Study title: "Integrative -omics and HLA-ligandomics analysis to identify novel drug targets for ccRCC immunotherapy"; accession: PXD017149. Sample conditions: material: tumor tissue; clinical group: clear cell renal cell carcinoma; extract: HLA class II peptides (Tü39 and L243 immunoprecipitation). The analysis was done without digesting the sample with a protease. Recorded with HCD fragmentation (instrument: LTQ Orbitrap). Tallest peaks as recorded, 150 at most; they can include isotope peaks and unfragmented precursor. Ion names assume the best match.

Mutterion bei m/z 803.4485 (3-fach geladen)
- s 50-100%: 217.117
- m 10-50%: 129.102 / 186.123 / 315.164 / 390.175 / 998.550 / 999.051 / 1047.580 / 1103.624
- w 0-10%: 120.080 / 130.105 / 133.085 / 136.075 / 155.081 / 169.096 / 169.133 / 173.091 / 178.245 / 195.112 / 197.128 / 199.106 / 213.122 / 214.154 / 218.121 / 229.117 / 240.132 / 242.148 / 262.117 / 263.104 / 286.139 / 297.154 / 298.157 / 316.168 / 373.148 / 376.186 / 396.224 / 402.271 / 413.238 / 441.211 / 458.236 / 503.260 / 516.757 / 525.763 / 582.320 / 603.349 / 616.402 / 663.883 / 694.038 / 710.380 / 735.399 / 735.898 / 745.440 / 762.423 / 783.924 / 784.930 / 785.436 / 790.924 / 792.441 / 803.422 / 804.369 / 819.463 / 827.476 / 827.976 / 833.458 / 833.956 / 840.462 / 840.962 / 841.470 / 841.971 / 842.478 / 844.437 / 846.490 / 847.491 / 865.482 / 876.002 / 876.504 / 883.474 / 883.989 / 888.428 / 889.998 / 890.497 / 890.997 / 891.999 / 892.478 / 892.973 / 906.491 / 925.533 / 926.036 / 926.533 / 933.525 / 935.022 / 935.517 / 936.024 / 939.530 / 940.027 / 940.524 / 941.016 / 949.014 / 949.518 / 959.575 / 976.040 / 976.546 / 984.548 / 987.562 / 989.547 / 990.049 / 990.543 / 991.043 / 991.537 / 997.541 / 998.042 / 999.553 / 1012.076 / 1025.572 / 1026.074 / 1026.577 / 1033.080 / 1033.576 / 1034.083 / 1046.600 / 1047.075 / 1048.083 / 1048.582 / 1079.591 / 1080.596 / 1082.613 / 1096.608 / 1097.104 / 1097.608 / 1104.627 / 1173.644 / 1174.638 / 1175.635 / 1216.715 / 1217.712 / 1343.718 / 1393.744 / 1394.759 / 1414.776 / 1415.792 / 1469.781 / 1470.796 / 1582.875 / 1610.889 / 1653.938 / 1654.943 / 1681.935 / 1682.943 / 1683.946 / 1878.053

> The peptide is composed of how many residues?
It contains 21 residues.

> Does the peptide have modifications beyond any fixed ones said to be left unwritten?
No.

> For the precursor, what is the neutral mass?
Computed: 2407.324 Da. Method: (m/z − 1.00728) × 3.

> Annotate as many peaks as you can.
{"217.117": "y2", "413.238": "y4", "1047.580": "y18(2+)", "186.123": "b2", "315.164": "b3", "582.320": "b6", "710.380": "b7", "1393.744": "b12", "892.478": "b15(2+)", "949.014": "b16(2+)", "998.550": "b17(2+)", "1047.075": "b18(2+)", "1096.608": "b19(2+)", "199.106": "y2-H2O", "784.930": "y13-NH3(2+)", "1681.935": "y14-NH3", "841.470": "y14-NH3(2+)", "990.543": "y17-NH3(2+)", "169.096": "b2-NH3", "297.154": "b3-H2O", "883.474": "b15-H2O(2+)", "989.547": "b17-H2O(2+)", "155.081": "PG internal", "169.133": "VP-CO internal", "197.128": "VP internal", "214.154": "LQ-CO internal", "229.117": "VE internal", "242.148": "LQ internal", "263.104": "FD internal", "376.186": "FDL internal", "396.224": "PGLQ internal", "120.080": "imm. F", "218.121": "y2 M+1", "298.157": "b3-H2O M+1", "316.168": "b3 M+1", "785.436": "y13-NH3(2+) M+1", "841.971": "y14-NH3(2+) M+1", "842.478": "y14-NH3(2+) M+2", "892.973": "b15(2+) M+1", "949.518": "b16(2+) M+1", "990.049": "b17-H2O(2+) M+1", "991.043": "y17-NH3(2+) M+1", "991.537": "y17-NH3(2+) M+2", "999.051": "b17(2+) M+1", "999.553": "b17(2+) M+2", "1048.083": "y18(2+) M+1", "1048.582": "y18(2+) M+2", "1097.104": "b19(2+) M+1", "1097.608": "b19(2+) M+2", "1394.759": "b12 M+1", "1682.943": "y14-NH3 M+1", "1683.946": "y14-NH3 M+2"}

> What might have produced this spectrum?
GKEPGLQIWRVEKFDLVPVPT
Reliability: 99%

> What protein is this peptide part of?
Gelsolin (GSN, P06396), residues 63 to 83.